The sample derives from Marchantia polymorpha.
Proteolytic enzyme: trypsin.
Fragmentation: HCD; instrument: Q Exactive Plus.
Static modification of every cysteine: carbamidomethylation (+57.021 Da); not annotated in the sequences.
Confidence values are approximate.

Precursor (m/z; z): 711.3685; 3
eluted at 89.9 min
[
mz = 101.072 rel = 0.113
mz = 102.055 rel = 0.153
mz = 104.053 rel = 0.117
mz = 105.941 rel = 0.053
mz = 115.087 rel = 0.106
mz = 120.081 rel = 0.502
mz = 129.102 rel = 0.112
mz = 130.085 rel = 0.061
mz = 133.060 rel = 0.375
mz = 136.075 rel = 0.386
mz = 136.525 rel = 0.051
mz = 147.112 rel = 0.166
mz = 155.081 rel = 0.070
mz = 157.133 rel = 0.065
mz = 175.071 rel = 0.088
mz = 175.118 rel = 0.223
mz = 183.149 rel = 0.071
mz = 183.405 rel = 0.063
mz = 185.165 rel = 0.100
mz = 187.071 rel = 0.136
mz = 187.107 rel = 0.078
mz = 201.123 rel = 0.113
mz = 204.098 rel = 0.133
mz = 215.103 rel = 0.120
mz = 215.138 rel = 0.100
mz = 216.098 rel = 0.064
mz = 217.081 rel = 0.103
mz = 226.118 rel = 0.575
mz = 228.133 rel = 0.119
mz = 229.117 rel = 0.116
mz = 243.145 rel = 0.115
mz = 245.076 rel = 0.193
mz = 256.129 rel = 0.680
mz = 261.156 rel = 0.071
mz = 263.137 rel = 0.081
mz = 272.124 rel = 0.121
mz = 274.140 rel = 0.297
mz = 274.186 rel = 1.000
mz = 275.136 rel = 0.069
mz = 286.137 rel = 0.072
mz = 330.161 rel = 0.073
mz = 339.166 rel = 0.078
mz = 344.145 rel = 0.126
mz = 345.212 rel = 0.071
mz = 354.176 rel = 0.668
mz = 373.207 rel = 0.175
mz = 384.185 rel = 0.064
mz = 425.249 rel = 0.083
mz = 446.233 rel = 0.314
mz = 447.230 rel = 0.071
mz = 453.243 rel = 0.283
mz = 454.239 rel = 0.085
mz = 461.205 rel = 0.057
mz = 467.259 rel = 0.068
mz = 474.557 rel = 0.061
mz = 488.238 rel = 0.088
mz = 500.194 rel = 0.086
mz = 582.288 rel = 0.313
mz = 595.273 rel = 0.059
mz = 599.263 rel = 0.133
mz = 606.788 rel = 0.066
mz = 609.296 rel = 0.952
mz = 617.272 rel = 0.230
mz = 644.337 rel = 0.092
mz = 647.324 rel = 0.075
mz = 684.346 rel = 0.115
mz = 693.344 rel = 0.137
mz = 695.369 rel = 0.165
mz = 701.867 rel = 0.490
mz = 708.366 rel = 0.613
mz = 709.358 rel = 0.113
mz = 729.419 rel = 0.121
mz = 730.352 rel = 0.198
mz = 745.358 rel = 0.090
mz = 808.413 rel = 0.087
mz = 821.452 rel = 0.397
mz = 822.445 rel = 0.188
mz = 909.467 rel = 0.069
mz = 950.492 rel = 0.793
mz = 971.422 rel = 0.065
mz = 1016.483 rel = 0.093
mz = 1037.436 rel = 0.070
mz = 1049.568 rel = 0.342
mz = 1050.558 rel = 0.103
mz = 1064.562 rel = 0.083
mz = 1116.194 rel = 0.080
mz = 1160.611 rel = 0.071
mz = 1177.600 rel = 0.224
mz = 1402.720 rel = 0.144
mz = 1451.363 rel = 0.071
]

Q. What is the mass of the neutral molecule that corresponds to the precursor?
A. 2131.084 Da, i.e. (m/z − 1.00728) × 3.

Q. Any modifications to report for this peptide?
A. Nope.

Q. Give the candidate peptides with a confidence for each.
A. {"SSVVDEIPQQVELVYGDVR": "99%"}

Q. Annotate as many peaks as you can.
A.
274.186 → y2
609.296 → y5
950.492 → y8
256.129 → b3-H2O
354.176 → int. PQQ
708.366 → y6
226.118 → int. PQ
701.867 → y12++
821.452 → y7
136.075 → Y immonium
1049.568 → y9
446.233 → y4
582.288 → int. PQQVE
274.140 → b3
453.243 → int. PQQV
617.272 → b6
1177.600 → y10
175.118 → y1
730.352 → b7
245.076 → int. DE
373.207 → b4
695.369 → int. PQQVEL
102.055 → E immonium
1402.720 → y12
693.344 → y12-NH3++
599.263 → b6-H2O
344.145 → int. VDE
272.124 → int. GDV
215.103 → int. VD
228.133 → int. QV
229.117 → int. VE
201.123 → int. VE-CO
101.072 → Q immonium
217.081 → int. DE-CO
644.337 → y11-H2O++
488.238 → b5
175.071 → b2
263.137 → int. VY
187.107 → int. SV
1160.611 → y10-NH3
345.212 → a4
467.259 → int. IPQQ